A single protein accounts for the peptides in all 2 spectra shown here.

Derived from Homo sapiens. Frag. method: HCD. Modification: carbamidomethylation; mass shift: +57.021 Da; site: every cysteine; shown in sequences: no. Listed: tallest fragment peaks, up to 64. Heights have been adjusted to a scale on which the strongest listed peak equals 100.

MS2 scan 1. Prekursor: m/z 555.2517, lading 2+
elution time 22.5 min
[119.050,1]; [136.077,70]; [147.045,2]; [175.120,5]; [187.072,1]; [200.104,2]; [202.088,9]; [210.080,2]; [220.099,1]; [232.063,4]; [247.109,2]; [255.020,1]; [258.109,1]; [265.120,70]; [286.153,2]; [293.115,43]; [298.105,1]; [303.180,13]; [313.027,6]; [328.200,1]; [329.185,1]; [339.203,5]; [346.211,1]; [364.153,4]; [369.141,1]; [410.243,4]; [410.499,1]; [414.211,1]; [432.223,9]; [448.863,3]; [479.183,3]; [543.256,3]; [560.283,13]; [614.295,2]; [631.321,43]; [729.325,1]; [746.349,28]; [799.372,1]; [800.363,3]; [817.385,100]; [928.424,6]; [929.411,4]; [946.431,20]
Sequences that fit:
1) YEADAQEQR (prob. 0.99)
Fragment ions: 136.077 (imm Y), 175.120 (y1), 187.072 (internal AD), 200.104 (internal AQ), 258.109 (internal QE), 265.120 (a2), 286.153 (y2-NH3), 293.115 (b2), 303.180 (y2), 364.153 (b3), 414.211 (y3-H2O), 432.223 (y3), 479.183 (b4), 543.256 (y4-NH3), 560.283 (y4), 614.295 (y5-NH3), 631.321 (y5), 729.325 (y6-NH3), 746.349 (y6), 799.372 (y7-H2O), 800.363 (y7-NH3), 817.385 (y7), 928.424 (y8-H2O), 946.431 (y8)

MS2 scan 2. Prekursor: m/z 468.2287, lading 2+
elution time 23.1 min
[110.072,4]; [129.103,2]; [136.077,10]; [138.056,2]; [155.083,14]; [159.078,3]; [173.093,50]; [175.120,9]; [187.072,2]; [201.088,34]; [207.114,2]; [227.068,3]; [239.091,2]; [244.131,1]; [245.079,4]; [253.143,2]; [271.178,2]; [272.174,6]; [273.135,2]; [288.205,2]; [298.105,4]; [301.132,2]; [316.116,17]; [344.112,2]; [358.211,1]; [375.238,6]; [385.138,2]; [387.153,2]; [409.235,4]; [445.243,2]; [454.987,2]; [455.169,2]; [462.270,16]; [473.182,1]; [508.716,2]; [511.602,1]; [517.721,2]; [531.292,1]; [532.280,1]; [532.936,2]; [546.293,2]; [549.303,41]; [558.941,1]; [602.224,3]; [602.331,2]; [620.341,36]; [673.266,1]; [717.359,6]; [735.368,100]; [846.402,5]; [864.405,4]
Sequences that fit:
1) AEDASSSLR (prob. 0.99)
Fragment ions: 159.078 (internal AS), 173.093 (a2), 175.120 (y1), 187.072 (internal DA), 201.088 (b2), 227.068 (internal ED-H2O), 245.079 (internal ED), 271.178 (y2-NH3), 288.205 (y2), 298.105 (b3-H2O), 316.116 (b3), 358.211 (y3-NH3), 375.238 (y3), 387.153 (b4), 445.243 (y4-NH3), 462.270 (y4), 531.292 (y5-H2O), 532.280 (y5-NH3), 549.303 (y5), 602.331 (y6-H2O), 620.341 (y6), 717.359 (y7-H2O), 735.368 (y7), 846.402 (y8-H2O), 864.405 (y8)

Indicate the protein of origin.
Defensin-6 (DEFA6, Q01524).

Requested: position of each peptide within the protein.
YEADAQEQR (34-42), AEDASSSLR (54-62).

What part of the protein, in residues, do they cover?
Coverage: 18 of 100 residues, 18%.